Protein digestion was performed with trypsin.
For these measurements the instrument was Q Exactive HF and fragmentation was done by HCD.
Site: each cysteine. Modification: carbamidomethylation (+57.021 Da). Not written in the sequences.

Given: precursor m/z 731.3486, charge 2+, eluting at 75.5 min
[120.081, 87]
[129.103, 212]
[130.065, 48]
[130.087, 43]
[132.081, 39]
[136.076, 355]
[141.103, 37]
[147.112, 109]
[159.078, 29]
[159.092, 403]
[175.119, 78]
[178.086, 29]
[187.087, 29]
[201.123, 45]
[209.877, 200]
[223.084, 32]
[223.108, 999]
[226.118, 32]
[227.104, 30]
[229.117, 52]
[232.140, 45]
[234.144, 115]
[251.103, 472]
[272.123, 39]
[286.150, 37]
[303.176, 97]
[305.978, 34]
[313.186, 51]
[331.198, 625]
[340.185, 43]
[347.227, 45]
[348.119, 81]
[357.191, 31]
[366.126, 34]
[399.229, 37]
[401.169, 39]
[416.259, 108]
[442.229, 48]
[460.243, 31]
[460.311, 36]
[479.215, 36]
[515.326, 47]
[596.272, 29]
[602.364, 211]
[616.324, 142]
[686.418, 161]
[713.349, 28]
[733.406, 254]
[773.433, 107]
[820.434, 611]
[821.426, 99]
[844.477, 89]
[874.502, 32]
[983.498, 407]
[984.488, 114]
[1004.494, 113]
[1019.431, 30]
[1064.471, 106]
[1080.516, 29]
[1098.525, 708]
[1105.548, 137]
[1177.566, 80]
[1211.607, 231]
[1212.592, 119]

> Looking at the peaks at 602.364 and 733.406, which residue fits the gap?
Observed 131.042, residue mass 131.040, matched to methionine (M).

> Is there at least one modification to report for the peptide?
No, none.

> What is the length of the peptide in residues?
It contains 13 residues.

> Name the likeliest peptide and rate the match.
SYIDYSMSVIAGR (prob. 0.90)

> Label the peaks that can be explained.
Y immonium 136.076
y1 175.119
internal-ID-CO 201.123
a2 223.108
internal-ID 229.117
y2 232.140
b2 251.103
y3-NH3 286.150
y3 303.176
y4 416.259
b4 479.215
y5 515.326
y6 602.364
y7 733.406
y8 820.434
y9 983.498
y10-H2O 1080.516
y10 1098.525
y11 1211.607